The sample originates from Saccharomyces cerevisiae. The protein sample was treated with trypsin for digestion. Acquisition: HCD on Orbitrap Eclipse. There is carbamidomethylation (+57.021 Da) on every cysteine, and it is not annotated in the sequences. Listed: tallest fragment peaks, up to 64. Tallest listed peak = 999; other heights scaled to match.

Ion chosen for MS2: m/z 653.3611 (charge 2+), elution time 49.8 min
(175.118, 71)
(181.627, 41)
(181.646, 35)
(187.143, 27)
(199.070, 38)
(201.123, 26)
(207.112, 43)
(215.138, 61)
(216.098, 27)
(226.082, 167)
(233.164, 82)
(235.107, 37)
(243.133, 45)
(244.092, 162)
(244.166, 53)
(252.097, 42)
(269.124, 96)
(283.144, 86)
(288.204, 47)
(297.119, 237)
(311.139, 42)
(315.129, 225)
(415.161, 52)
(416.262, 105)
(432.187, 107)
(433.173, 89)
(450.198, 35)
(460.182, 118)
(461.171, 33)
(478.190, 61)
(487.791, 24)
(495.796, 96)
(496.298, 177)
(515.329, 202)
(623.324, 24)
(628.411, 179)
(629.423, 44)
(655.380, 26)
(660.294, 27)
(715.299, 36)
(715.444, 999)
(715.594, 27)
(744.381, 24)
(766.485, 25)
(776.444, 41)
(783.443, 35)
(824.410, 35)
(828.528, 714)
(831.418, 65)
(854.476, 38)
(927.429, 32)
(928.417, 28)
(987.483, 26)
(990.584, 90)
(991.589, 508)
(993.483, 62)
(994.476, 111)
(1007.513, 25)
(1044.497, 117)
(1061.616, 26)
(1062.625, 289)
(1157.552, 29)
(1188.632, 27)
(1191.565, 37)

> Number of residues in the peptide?
11 residues long.

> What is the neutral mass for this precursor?
Neutral mass = 2 × (m/z − 1.00728) = 1304.708 Da.

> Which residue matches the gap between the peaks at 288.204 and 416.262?
The distance between the peaks is 128.058, which fits the residue mass of glutamine (Q), 128.059.

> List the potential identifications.
1. ENAYLSIVQLR (prob. 0.99)

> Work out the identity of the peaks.
715.444,y6
828.528,y7
991.589,y8
1062.625,y9
297.119,b3-H2O
315.129,b3
515.329,y4
628.411,y5
496.298,y8++
226.082,b2-H2O
244.092,b2
460.182,b4-H2O
416.262,y3
175.118,y1
478.190,b4
288.204,y2
207.112,internal AY-CO
235.107,internal AY
450.198,a4
216.098,a2
660.294,b6-H2O
201.123,internal LS
487.791,y8-NH3++

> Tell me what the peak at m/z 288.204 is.
The peak at m/z 288.204 is assigned to y2, which represents the last 2 residues (LR), charge 1+.

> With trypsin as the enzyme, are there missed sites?
There are none.